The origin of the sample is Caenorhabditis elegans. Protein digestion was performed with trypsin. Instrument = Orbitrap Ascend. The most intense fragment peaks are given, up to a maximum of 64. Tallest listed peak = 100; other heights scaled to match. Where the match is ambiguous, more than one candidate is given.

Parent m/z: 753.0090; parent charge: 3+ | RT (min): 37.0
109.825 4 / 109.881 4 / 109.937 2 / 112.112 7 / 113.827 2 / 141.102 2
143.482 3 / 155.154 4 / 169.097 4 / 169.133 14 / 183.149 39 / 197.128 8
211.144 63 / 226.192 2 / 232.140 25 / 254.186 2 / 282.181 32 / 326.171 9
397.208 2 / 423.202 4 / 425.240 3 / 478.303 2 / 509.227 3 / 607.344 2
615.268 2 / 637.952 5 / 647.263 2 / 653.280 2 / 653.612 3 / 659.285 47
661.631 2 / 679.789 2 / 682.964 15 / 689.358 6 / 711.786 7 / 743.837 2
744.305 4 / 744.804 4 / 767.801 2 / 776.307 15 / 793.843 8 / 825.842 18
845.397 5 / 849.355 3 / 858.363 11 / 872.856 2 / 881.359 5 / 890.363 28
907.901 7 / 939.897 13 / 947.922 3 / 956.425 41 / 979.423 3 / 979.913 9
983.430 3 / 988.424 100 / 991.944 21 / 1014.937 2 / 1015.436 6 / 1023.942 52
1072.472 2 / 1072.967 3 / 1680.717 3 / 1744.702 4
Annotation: 232.140 (y(2)) | 845.397 (y(7)) | 423.202 (y(7)++) | 509.227 (y(9)++) | 647.263 (y(11)++) | 711.786 (y(12)++) | 776.307 (y(13)++) | 825.842 (y(14)++) | 890.363 (y(15)++) | 939.897 (y(16)++) | 988.424 (y(17)++) | 659.285 (y(17)+++) | 1023.942 (y(18)++) | 682.964 (y(18)+++) | 211.144 (b(2)) | 282.181 (b(3)) | 478.303 (b(5)) | 607.344 (b(6)) | 615.268 (y(11)-CH4SO++) | 679.789 (y(12)-CH4SO++) | 744.305 (y(13)-CH4SO++) | 767.801 (y(13)-NH3++) | 793.843 (y(14)-CH4SO++) | 858.363 (y(15)-CH4SO++) | 881.359 (y(15)-H2O++) | 907.901 (y(16)-CH4SO++) | 956.425 (y(17)-CH4SO++) | 979.423 (y(17)-H2O++) | 979.913 (y(17)-NH3++) | 991.944 (y(18)-CH4SO++) | 1014.937 (y(18)-H2O++) | 1015.436 (y(18)-NH3++) | 112.112 (a(1)) | 183.149 (a(2)) | 254.186 (a(3)) | 141.102 (AP-CO internal) | 169.097 (AP internal) | 169.133 (PV-CO internal) | 197.128 (PV internal) | 326.171 (PVE internal) | 397.208 (APVE internal) | 425.240 (PVEV internal) | 744.804 (y(13)-CH4SO++ isotope)
Candidates: {"[+26.0157]-LAAPVEVEEM[+15.9949]EGDNNRNDGR": "likely"}